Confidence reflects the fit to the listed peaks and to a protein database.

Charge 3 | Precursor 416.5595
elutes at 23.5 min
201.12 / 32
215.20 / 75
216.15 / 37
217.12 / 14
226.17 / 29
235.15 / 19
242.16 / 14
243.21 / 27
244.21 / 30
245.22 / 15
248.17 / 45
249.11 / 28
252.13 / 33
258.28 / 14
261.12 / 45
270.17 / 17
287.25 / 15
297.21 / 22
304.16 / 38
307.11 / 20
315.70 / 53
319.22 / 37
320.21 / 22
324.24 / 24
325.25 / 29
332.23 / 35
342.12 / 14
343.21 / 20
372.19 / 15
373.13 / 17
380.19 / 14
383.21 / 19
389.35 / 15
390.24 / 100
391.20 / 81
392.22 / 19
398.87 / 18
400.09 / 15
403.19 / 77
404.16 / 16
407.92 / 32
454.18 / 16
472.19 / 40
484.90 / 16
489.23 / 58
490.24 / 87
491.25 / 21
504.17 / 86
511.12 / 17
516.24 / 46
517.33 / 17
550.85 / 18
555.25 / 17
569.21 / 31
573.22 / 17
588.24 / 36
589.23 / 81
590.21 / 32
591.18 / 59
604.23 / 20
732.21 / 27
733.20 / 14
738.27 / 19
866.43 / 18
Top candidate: KVDEPYLAANK - confident, 99%
Modified residues: none; Chemical formula: C56H90N14O18; Calculated mass: 1246.6558 Da; Error: +0.7 ppm; Bond coverage: 7 of 10; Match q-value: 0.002; Organism: Bacillus subtilis; Observed mass: 1246.657 Da
Fragment assignments: 261.12 y2, 332.23 y3, 403.19 y4, 516.24 y5, 343.21 b3, 472.19 b4, 569.21 b5, 454.18 b4-H2O, 404.16 y4 13C, 517.33 y5 13C

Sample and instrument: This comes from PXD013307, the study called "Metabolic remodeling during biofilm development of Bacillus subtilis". Taxonomy: Bacillus subtilis subsp. subtilis NCIB 3610 = ATCC 6051 = DSM 10. Sample details: strain: NCIB 3610; material: pellicle biofilm cells; time: 28 h. Proteolysis: trypsin. The technique used to fragment the peptides was HCD. Fragment masses are of low resolution, good to about 0.5 m/z.